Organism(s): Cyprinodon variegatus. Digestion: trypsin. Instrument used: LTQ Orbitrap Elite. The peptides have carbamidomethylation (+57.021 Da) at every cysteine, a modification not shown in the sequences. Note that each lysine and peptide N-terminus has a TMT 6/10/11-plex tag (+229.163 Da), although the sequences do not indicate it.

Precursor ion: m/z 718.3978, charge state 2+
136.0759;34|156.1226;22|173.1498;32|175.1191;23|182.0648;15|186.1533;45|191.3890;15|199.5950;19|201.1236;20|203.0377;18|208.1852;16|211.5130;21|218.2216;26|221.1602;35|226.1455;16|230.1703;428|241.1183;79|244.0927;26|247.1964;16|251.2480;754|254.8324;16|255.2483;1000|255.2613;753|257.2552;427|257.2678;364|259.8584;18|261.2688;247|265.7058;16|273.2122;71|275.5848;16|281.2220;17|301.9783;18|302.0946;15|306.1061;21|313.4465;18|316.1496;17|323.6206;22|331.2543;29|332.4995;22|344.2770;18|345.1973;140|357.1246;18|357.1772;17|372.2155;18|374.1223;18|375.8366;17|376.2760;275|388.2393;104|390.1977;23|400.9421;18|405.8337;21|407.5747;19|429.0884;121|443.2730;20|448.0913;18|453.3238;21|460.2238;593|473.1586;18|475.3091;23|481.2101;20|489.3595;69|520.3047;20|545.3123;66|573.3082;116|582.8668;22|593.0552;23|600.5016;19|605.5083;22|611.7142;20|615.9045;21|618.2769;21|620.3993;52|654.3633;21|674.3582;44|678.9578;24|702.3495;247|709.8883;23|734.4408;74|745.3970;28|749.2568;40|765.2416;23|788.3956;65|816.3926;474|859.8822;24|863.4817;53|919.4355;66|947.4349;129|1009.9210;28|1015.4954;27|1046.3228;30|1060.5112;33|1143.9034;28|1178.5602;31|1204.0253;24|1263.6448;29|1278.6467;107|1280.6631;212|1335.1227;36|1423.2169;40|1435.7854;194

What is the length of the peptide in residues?
Residue count: 8.

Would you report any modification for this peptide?
No modification to report.

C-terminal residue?
K, that is, lysine.

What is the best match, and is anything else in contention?
* DDIENMIK (0.99)

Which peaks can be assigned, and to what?
b2 460.2238
b5 816.3926
cleaved tag 230.1703
y1 376.2760
b4 702.3495
prec 1435.7854
b1 345.1973
b6 947.4349
b3 573.3082
y4 734.4408
y2 489.3595
a3 545.3123
a6 919.4355
a5 788.3956
y5 863.4817
y3 620.3993
a4 674.3582
b7 1060.5112
prec-NH3++ 709.8883
internal IEN 357.1772

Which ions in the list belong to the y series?
y1, y2, y3, y4 and y5.

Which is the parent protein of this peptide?
Stress-70 protein, mitochondrial (A0A3Q2G7D8), residues 555 to 562; number of other genes with the same peptide: 1.